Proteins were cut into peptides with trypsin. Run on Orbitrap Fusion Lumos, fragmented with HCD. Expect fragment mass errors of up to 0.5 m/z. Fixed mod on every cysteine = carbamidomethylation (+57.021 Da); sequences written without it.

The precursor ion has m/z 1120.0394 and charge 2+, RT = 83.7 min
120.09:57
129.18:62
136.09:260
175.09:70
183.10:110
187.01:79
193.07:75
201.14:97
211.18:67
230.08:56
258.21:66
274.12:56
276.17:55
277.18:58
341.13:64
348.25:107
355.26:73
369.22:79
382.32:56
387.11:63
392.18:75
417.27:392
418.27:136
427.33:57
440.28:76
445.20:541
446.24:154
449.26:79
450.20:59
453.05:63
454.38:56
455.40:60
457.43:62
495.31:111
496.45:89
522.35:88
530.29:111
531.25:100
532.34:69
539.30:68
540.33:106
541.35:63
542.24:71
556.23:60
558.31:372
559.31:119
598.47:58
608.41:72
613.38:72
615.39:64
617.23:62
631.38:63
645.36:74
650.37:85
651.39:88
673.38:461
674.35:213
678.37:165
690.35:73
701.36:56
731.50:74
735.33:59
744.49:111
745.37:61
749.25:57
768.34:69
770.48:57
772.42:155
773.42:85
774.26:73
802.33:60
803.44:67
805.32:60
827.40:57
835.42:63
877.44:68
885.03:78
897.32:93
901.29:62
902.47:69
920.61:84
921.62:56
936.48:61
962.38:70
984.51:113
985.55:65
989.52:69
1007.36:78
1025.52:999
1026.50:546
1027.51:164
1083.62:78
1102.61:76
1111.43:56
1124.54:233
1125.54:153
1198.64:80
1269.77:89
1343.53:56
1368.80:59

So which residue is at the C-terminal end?
K, that is, lysine.

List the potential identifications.
1. (pyro)-QLGYLDVETLVPCCLFGSGK, probability 99%

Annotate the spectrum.
120.09,imm. F
129.18,y1-18
136.09,imm. Y
274.12,y3-17
348.25,y4
417.27,a4
427.33,b4-18
445.20,b4
446.24,b4 M+1
495.31,y5
530.29,a5
540.33,b5-18
558.31,b5
559.31,b5 M+1
608.41,y6
645.36,a6
673.38,b6
674.35,b6 M+1
744.49,a7
768.34,y7
772.42,b7
773.42,b7 M+1
984.51,b9-18
1025.52,y9
1026.50,y9 M+1
1124.54,y10
1125.54,y10 M+1

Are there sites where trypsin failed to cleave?
No.